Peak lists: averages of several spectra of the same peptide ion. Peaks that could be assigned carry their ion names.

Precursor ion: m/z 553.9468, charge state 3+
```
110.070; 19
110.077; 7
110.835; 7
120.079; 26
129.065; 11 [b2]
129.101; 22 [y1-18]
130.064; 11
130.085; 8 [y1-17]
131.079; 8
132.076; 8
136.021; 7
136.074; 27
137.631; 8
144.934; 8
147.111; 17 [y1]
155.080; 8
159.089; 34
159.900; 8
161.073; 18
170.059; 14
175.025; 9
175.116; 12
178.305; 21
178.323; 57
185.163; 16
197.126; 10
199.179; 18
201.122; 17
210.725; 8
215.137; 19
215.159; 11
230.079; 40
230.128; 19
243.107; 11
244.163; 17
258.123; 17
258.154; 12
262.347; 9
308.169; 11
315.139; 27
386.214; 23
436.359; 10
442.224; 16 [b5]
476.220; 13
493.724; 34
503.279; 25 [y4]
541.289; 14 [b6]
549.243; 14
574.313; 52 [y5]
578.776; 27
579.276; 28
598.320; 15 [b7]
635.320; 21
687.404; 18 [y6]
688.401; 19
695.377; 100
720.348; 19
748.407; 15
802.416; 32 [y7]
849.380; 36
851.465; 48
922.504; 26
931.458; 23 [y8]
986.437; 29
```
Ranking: {"AGAELVGMEDLADQIK": "99%"}
Theoretical neutral mass: 1658.8185 Da; Explained intensity: 20%; Protein match: Large ribosomal subunit protein uL1 (rplA, P0A7L0); Species: Escherichia coli; Stretches of unproven order: A1-G2, A3-L5, D13-I15

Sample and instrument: Sample from Escherichia coli. How were the ions fragmented? By HCD.